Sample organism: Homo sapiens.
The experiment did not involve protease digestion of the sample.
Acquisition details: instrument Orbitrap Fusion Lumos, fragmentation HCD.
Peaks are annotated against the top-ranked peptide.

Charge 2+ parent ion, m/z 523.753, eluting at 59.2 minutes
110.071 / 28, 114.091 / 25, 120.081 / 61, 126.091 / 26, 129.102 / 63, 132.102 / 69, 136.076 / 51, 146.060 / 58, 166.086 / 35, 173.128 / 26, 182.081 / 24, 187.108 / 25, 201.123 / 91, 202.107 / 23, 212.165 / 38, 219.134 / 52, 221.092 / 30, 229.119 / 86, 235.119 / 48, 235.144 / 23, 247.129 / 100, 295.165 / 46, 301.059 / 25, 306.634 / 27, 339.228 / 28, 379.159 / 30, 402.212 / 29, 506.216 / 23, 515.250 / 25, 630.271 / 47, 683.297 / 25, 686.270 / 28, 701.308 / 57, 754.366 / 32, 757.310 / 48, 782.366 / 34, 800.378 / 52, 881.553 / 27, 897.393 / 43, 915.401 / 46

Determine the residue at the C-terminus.
That is leucine or isoleucine (L/I).

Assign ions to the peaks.
ion	m/z
H immonium	110.071
y1-H2O	114.091
F immonium	120.081
y1	132.102
y2-H2O	229.119
b2	235.119
y2	247.129
b5-H2O^2	306.634
b5	630.271
b6-H2O	683.297
b6	701.308
b7-H2O	782.366
b7	800.378
b8-H2O	897.393
b8	915.401

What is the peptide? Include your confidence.
HPFM(ox)TAVDL (high)

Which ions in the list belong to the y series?
y1 and y2.

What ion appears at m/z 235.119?
m/z 235.119, ion b2, the first 2 residues (HP), charge 1+.

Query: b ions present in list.
b2, b5, b6, b7 and b8.

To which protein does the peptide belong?
Origin recognition complex subunit 4 (ORC4, O43929), residues 294 to 302.